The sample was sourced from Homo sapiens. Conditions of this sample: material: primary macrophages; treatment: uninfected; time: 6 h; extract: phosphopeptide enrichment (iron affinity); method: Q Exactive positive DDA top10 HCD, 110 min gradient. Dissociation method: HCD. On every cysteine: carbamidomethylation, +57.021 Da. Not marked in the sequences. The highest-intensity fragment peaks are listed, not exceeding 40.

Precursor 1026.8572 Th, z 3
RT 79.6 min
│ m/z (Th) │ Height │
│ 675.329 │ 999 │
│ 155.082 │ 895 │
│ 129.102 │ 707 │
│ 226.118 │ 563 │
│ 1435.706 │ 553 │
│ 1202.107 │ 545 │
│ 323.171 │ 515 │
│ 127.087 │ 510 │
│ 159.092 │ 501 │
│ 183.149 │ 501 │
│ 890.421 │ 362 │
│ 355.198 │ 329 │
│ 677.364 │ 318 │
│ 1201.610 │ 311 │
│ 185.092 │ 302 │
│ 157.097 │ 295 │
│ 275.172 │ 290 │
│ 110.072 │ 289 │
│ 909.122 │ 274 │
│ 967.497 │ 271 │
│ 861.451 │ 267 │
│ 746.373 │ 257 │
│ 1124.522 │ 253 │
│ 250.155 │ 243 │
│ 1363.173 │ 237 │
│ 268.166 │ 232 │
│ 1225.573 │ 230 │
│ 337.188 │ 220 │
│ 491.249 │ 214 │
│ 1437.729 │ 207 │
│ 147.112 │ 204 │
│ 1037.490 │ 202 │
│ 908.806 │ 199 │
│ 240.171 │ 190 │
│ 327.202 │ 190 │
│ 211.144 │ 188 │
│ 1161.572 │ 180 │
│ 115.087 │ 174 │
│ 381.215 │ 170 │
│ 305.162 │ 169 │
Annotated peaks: 147.112 y1 +K, 275.172 y3 +GA, 491.249 y5 +SE, 675.329 y7 +PS, 746.373 y8 +A, 890.421 y10 +GS, 1037.490 y11 +F, 1124.522 y12 +S, 1225.573 y13 +T, 1435.706 y15 +PL, 1201.610 y24++, 155.082 b2 +GP, 268.166 b3 +I, 355.198 b4 +S, 677.364 b7 +PPQ, 129.102 y1-H2O, 250.155 b3-H2O, 337.188 b4-H2O, 127.087 a2, 240.171 a3, 327.202 a4, 157.097 internal SP-CO, 183.149 internal PI-CO, 185.092 internal SP, 211.144 internal PI, 226.118 internal PQ, 323.171 internal PPQ, 381.215 internal PPSV, 159.092 W immonium, 1202.107 y24++ M+1
Ranked matches:
1) GPISPPQPPSVSAWNKPLTSFGSAPSSEGAK (0.90)
Calculated mass: 3077.5458 Da
Error: +1.3 ppm
Intensity explained: 83%
Backbone bonds with an ion: 14 of 30
Taxon: Homo sapiens